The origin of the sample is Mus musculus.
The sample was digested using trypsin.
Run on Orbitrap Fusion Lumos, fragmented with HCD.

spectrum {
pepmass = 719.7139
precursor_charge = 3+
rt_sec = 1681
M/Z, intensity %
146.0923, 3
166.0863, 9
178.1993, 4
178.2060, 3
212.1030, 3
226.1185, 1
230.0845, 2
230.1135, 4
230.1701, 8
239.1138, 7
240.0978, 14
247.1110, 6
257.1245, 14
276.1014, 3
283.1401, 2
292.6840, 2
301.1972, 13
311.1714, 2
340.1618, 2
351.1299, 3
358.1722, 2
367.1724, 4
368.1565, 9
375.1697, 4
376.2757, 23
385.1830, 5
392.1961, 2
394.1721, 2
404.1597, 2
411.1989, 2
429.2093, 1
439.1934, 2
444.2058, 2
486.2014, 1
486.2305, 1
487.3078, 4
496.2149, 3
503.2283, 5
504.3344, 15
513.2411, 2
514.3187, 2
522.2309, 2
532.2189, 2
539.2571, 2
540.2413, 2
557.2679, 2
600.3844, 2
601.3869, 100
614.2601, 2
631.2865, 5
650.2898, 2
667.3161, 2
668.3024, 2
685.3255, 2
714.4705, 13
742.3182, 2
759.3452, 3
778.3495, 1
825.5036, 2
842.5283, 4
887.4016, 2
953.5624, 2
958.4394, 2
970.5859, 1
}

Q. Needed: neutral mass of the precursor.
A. 2156.120 Da [(m/z − 1.00728) × 3].

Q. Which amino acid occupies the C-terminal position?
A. Lysine, K.

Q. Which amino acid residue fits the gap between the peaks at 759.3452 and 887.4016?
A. Subtraction gives 128.0564, which matches the residue mass of glutamine (Q) (128.0586).

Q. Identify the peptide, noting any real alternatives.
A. VM(+15.99)QQQQQATQQQLPQK(+229.16) (confident)

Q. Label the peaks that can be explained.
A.
376.2757,y1+
504.3344,y2+
601.3869,y3+
301.1972,y3++
714.4705,y4+
842.5283,y5+
970.5859,y6+
247.1110,b2+
375.1697,b3+
503.2283,b4+
631.2865,b5+
759.3452,b6+
887.4016,b7+
958.4394,b8+
487.3078,y2-NH3+
292.6840,y3-NH3++
825.5036,y5-NH3+
953.5624,y6-NH3+
311.1714,b3-CH4SO+
486.2014,b4-NH3+
614.2601,b5-NH3+
742.3182,b6-NH3+
212.1030,int. TQ-H2O
226.1185,int. PQ
230.1135,int. TQ
257.1245,int. QQ
276.1014,int. M(+15.99)Q
340.1618,int. TQQ-H2O
358.1722,int. TQQ
385.1830,int. QQQ
404.1597,int. M(+15.99)QQ
429.2093,int. QQAT
486.2305,int. TQQQ
513.2411,int. QQQQ
532.2189,int. M(+15.99)QQQ
230.1701,tag ion

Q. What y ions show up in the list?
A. y1, y2, y3, y4, y5 and y6.

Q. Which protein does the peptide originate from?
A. Splicing factor 3A subunit 1 (Sf3a1, Q8K4Z5), residues 116 to 131; the same sequence is also encoded elsewhere (other genes: 1).

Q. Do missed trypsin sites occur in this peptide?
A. The peptide contains none.